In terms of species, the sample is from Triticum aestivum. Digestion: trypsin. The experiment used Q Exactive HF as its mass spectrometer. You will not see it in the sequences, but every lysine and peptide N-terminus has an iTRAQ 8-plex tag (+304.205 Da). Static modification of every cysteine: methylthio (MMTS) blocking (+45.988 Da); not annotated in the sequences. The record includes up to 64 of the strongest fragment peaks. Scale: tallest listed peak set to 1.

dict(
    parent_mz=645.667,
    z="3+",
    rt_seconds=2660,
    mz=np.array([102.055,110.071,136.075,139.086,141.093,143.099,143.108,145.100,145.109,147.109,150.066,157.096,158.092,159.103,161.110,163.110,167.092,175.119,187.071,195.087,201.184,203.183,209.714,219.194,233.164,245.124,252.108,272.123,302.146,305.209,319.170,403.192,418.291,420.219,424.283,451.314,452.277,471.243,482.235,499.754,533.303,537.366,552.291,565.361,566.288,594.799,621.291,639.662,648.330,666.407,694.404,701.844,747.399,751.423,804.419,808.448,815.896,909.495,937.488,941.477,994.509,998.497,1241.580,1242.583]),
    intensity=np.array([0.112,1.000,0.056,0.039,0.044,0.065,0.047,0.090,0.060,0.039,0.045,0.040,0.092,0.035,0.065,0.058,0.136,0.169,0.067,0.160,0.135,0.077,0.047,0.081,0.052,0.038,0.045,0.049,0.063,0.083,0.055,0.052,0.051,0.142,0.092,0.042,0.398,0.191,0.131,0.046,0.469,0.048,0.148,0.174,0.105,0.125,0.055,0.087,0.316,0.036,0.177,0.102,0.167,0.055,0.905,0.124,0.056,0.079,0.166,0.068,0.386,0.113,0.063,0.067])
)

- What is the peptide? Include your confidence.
  FLEGGEGHGVDITGSR
Reliability: 0.99
Other possibilities: none found

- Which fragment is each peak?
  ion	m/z
immonium H	110.071
y8+	804.419
y5+	533.303
b1+	452.277
b7+	994.509
y6+	648.330
y9++	471.243
b3+	694.404
b2+	565.361
y1+	175.119
y7+	747.399
b6+	937.488
int(GH)	195.087
y4+	420.219
int(GH-CO)	167.092
b9++	594.799
b5+	808.448
y10+	998.497
immonium E	102.055
b8++	566.288
b11++	701.844
y1-NH3+	158.092
a1+	424.283
precursor-H2O+++	639.662
whole tag	305.209
a6+	909.495
y9+	941.477
int(EG)	187.071
y13+ M+1	1242.583
y3-NH3+	302.146
y13+	1241.580
y13++	621.291
y3+	319.170
b4+	751.423
y4-NH3+	403.192
int(GVD)	272.123
a2+	537.366
y10++	499.754
int(GHG)	252.108
int(GV)	157.096
y2-NH3+	245.124
a3+	666.407

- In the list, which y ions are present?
  y1, y3, y4, y5, y6, y7, y8, y9, y10 and y13.

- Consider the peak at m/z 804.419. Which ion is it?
  m/z 804.419: y8+, the last 8 residues (GVDITGSR), charge 1+.

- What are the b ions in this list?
  b1, b2, b3, b4, b5, b6, b7, b8, b9 and b11.

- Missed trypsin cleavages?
  Missed cleavages: none.